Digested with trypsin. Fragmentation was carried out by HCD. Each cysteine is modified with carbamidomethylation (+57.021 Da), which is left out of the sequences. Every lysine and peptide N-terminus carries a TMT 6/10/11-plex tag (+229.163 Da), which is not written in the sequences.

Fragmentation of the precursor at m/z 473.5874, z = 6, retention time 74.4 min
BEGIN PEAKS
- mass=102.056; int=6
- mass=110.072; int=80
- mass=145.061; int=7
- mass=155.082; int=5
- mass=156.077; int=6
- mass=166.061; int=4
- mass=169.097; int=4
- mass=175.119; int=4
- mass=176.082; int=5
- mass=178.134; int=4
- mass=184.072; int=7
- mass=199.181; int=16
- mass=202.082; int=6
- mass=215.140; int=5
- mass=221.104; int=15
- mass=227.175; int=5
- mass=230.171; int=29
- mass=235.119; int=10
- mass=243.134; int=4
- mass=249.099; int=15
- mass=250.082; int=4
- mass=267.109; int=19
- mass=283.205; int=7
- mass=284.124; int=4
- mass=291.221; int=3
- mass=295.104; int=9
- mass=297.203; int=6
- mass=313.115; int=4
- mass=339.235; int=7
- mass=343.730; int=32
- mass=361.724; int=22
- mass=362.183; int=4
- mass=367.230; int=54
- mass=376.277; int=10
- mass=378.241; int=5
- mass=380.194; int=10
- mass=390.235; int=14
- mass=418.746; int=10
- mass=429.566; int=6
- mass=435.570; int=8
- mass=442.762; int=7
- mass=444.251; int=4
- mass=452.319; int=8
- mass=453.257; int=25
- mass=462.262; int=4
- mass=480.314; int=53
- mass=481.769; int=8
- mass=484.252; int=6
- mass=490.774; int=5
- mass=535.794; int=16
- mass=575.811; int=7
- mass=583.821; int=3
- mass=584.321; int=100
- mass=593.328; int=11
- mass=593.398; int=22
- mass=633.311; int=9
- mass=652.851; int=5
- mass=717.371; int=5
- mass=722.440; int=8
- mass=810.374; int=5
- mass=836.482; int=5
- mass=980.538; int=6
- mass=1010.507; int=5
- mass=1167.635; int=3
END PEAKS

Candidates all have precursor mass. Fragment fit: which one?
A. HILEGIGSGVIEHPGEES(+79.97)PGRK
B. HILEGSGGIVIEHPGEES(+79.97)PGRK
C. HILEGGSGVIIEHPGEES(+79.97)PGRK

Best fit: C
A count of matched b and y ions gives 10 for A, 13 for B and 15 for C.

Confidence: confident
Fragment ions:
584.321: y9-H3PO4^2
110.072: immonium H
367.230: b1
480.314: b2
343.730: y4^2
230.171: cleaved tag
453.257: b7-H2O^2
361.724: b4^2
593.398: b3
267.109: EH internal
199.181: IL-CO internal
535.794: y8-H3PO4^2
249.099: EH-H2O internal
390.235: b5^2
380.194: IEH internal
235.119: HP internal
418.746: b6^2
376.277: y1
633.311: y9^2
722.440: b4
481.769: b8-H2O^2
452.319: a2
184.072: GGS-H2O internal
442.762: y6-H3PO4^2
145.061: GS internal
339.235: a1
102.056: immonium E
297.203: b3^2
980.538: b8
202.082: GGS internal
155.082: PG internal
215.140: LE-CO internal
652.851: y10-H3PO4^2
227.175: IL internal
717.371: y11-H3PO4^2
490.774: b8^2
836.482: b6
378.241: y5-H3PO4^2
362.183: IEH-H2O internal
462.262: b7^2
284.124: PGE internal
243.134: LE internal
1167.635: y9-H3PO4